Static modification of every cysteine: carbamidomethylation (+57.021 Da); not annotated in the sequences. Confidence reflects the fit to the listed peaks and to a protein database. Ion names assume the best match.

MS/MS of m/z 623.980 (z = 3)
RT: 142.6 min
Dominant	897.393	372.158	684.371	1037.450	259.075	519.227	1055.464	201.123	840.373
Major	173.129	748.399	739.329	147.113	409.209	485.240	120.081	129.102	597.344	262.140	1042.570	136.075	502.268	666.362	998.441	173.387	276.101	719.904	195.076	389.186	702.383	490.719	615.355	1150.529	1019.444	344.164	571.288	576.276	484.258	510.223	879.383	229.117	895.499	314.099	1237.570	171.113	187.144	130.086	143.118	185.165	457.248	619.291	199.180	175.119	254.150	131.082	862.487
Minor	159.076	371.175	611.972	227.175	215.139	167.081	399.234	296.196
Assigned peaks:
147.113  y(1)
262.140  y(2)
409.209  y(3)
739.329  y(6)
840.373  y(7)
897.393  y(8)
998.441  y(9)
1055.464  y(10)
276.101  b(2)
389.186  b(3)
502.268  b(4)
615.355  b(5)
702.383  b(6)
129.102  y(1)-H2O
130.086  y(1)-NH3
879.383  y(8)-H2O
490.719  y(9)-H2O²⁺
1037.450  y(10)-H2O
519.227  y(10)-H2O²⁺
1150.529  y(11)-H2O
1237.570  y(12)-H2O
619.291  y(12)-H2O²⁺
259.075  b(2)-NH3
371.175  b(3)-H2O
372.158  b(3)-NH3
484.258  b(4)-H2O
485.240  b(4)-NH3
597.344  b(5)-H2O
684.371  b(6)-H2O
131.082  internal GT-CO
143.118  internal LG-CO
159.076  internal GT
171.113  internal LG
173.129  internal LS-CO
199.180  internal LL-CO
201.123  internal LS
227.175  internal LL
120.081  F immonium
Call: QM[Oxidation]LLLSLGTGTNSEFDK
Probability correct: 0.99
Modified residues: oxidation on M2; Elemental formula: C80H132N20O29S; Theoretical neutral mass: 1868.9190 Da; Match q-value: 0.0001; Precursor neutral mass: 1868.918 Da; Stretches of unproven order: Q1-M2, N12-E14

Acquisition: Sample conditions: organism: human gut microbiota; material: fecal microbes (stool). The proteins were cleaved with trypsin. Instrument: Orbitrap Fusion (fragmentation by HCD).